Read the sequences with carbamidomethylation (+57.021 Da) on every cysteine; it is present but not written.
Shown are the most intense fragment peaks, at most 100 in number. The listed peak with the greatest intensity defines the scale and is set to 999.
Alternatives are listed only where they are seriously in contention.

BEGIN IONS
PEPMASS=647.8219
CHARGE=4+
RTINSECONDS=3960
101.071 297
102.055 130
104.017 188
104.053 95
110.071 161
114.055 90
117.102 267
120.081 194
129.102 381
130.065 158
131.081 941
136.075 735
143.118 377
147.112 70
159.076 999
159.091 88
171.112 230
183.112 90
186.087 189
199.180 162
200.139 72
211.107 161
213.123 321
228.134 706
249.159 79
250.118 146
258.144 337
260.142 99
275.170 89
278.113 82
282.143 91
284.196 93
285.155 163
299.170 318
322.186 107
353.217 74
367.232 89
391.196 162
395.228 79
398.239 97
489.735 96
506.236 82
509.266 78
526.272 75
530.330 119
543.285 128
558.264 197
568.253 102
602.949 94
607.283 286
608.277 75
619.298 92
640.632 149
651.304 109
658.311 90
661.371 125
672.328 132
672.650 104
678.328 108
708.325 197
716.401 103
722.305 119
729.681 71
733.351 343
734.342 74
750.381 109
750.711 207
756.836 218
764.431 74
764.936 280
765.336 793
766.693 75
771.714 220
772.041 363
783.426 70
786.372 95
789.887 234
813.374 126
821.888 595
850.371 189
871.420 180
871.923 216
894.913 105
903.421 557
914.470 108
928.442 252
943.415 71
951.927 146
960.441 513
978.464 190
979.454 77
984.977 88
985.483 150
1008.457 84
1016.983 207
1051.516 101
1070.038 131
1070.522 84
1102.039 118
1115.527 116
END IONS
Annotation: 101.07 is immonium Q; 104.05 is immonium M; 110.07 is immonium H; 131.08 is a2; 136.08 is immonium Y; 143.12 is internal-AV-CO; 159.08 is b2; 159.09 is immonium W; 171.11 is internal-AV; 186.09 is internal-QG; 200.14 is internal-VQ-CO; 228.13 is internal-VQ; 250.12 is internal-NY-CO; 258.14 is b3; 278.11 is internal-NY; 284.20 is internal-GLL; 285.16 is internal-VQG; 299.17 is internal-AVQ; 391.20 is internal-LNY; 398.24 is internal-VQGL; 489.74 is y8++; 506.24 is y4; 543.29 is y5-CH4SO; 558.26 is y9++; 607.28 is y5; 640.63 is y15+++; 651.30 is y10++; 658.31 is y6-CH4SO; 678.33 is y16+++; 708.33 is y11++; 722.31 is y6; 756.84 is y12-NH3++; 783.43 is b8; 786.37 is y7-CH4SO; 789.89 is y13-CH4SO++; 813.37 is y13-NH3++; 821.89 is y13++; 850.37 is y7; 871.42 is y14-CH4SO++; 871.92 is y14-CH4SO++ isotope; 894.91 is y14-NH3++; 903.42 is y14++; 914.47 is y8-CH4SO; 928.44 is y15-CH4SO++; 951.93 is y15-NH3++; 960.44 is y15++; 978.46 is y8; 1016.98 is y16++; 1070.04 is y18-CH4SO++; 1102.04 is y18++; 1115.53 is y9
Proposed sequence: SAVQGLLNYINNWHKQDTSM[+15.9949]RP
Chance of being right: 99%
Alternatives: none
PTMs: oxidation on M20; Chemical formula: C112H174N34O35S; Monoisotopic mass: 2587.2602 Da; Error: -0.6 ppm; Share of listed intensity explained: 63%; Source protein: Izumo sperm-egg fusion protein 4 (IZUMO4, Q1ZYL8); Protein positions: 165-186; Protein's organism: Homo sapiens; Neutral mass: 2587.258 Da

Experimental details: The sample under study is from Homo sapiens. Experimental condition: material: ejaculated spermatozoa. Acquired with HCD fragmentation.